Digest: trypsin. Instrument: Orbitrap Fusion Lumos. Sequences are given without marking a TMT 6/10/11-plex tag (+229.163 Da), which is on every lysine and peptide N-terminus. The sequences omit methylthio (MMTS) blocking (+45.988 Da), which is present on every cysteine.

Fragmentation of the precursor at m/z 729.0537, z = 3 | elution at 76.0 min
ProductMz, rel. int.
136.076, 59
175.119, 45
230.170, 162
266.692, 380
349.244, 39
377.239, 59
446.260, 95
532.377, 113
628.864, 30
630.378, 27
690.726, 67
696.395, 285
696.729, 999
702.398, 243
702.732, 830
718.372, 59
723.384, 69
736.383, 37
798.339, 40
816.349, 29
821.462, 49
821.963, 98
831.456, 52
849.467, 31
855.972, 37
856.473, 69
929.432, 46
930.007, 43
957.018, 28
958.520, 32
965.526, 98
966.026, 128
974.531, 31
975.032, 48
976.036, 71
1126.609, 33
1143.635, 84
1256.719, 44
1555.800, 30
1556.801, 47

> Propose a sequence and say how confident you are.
{"FS[Phospho]GGSAIIGYYLDKR": "very strong"}

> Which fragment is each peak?
136.08 = immonium Y; 175.12 = y1; 230.17 = whole tag; 266.69 = y2^2; 349.24 = a1; 377.24 = b1; 446.26 = b2-H3PO4; 532.38 = y2; 628.86 = y8^2; 630.38 = y3-NH3; 696.40 = parent-H3PO4^3; 718.37 = b6-H3PO4; 723.38 = parent-NH3^3; 798.34 = b6-H2O; 816.35 = b6; 821.46 = y13^2; 831.46 = b7-H3PO4; 855.97 = y14-H3PO4^2; 856.47 = y14-H3PO4^2 isotope; 929.43 = b7; 1126.61 = y7-NH3; 1143.64 = y7; 1256.72 = y8; 1555.80 = b13-H3PO4; 1556.80 = b13-H3PO4 isotope

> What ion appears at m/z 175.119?
The annotation at m/z 175.119 is y1, which stands for the last residue (R), charge 1+.

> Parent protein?
Myomesin 2 (Myom2, Q14BI5), residues 736 to 750.

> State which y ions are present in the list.
y1, y2, y7, y8 and y13.